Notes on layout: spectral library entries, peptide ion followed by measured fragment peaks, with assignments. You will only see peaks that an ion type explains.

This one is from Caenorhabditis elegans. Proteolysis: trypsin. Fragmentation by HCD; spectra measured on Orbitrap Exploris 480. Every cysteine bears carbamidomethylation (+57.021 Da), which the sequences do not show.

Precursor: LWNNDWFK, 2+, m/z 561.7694
823.368:100 <y6>;
272.174:42 <a2>;
1009.453:38 <y7>;
159.091:31 <imm(W)>;
147.112:29 <y1>;
120.080:27 <imm(F)>;
344.118:24 <internal-NND>;
300.169:24 <b2>;
129.102:21 <y1-H2O>;
480.260:20 <y3>;
229.092:17 <internal-NN>;
130.086:15 <y1-NH3>;
530.200:15 <internal-WNND>;
294.180:15 <y2>;
709.326:15 <y5>;
806.347:14 <y6-NH3>;
496.711:7 <y7-NH3^2+>;
595.287:6 <y4>
ID confidence: 0.99